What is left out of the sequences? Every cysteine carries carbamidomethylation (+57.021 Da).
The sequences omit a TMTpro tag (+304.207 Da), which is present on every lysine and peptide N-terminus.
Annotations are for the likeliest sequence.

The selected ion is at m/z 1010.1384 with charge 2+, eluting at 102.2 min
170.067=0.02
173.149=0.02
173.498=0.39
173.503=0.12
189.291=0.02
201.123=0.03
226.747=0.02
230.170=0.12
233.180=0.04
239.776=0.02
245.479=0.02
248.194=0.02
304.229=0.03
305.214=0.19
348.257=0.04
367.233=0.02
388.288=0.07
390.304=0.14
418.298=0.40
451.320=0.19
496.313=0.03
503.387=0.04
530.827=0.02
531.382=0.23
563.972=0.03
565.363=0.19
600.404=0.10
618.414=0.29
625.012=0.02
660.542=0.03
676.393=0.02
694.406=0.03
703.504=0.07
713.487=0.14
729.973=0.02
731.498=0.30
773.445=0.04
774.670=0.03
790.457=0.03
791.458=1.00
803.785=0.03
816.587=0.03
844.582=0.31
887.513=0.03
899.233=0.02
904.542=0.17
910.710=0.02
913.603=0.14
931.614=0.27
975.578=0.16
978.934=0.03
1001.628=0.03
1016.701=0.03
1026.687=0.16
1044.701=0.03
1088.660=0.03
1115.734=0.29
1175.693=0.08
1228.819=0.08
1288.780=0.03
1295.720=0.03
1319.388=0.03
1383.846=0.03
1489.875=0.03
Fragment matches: 451.320 [y1 +K] | 565.363 [y2 +N] | 694.406 [y3 +E] | 791.458 [y4 +P] | 904.542 [y5 +L] | 975.578 [y6 +A] | 1088.660 [y7 +I] | 1175.693 [y8 +S] | 1288.780 [y9 +I] | 418.298 [b1 +L] | 531.382 [b2 +L] | 618.414 [b3 +S] | 731.498 [b4 +L] | 844.582 [b5 +I] | 931.614 [b6 +S] | 1044.701 [b7 +I] | 1115.734 [b8 +A] | 1228.819 [b9 +L] | 676.393 [y3-H2O] | 773.445 [y4-H2O] | 887.513 [y5-NH3] | 1383.846 [y10-H2O] | 600.404 [b3-H2O] | 713.487 [b4-H2O] | 913.603 [b6-H2O] | 1026.687 [b7-H2O] | 390.304 [a1] | 503.387 [a2] | 703.504 [a4] | 816.587 [a5] | 1016.701 [a7] | 1001.628 [parent-NH3++] | 201.123 [internal LS] | 305.214 [cleaved tag]
Putative peptide: LLSLISIALPENK
Reliability: secure
Mods: only the fixed ones; Elemental formula: C81[13C]14H165N17[15N]4O25; Mass error: -0.7 ppm; Intensity explained: 79%; Backbone bonds with an ion: 12 of 12; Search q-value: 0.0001; Precursor neutral mass: 2018.262 Da

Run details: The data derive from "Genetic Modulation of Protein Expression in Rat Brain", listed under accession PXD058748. Material from Rattus norvegicus was analysed. Sample conditions: material: whole brain. Protein digestion was performed with trypsin. Fragmentation was carried out by HCD, with Orbitrap Fusion as the instrument.